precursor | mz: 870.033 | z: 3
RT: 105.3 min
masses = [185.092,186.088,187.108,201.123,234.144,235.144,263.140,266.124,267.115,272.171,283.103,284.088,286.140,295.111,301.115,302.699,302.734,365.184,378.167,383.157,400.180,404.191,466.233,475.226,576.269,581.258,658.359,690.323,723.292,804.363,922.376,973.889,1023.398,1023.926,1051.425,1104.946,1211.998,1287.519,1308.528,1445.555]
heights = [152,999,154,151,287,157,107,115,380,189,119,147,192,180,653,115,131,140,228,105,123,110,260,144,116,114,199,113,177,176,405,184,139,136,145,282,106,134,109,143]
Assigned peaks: 234.144 -> y2+, 365.184 -> y3+, 466.233 -> y4+, 581.258 -> y5+, 922.376 -> y8+, 1051.425 -> y9+, 1308.528 -> y11+, 723.292 -> y12++, 973.889 -> y16++, 1104.946 -> y18++, 1211.998 -> y20++, 186.088 -> b2+, 301.115 -> b3+, 400.180 -> b4+, 283.103 -> b3-H2O+, 284.088 -> b3-NH3+, 383.157 -> b4-NH3+, 235.144 -> int(VY-CO), 263.140 -> int(VY), 266.124 -> int(HQ), 286.140 -> int(ADV), 378.167 -> int(DVY)
Hits:
- NADVYVDWAEHQEEPDEDTMSK [secure]
Mods: none | Bond coverage: 12 of 21 | Taxon: Caenorhabditis elegans | Precursor neutral mass: 2607.077 Da | Cleavage: one end was not made by the enzyme

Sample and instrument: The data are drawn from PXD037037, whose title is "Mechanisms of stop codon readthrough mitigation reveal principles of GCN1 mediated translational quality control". Species listed for the study: Caenorhabditis elegans and Homo sapiens. Peptides were produced with trypsin as the protease. Data were collected with HCD fragmentation on Q Exactive HF.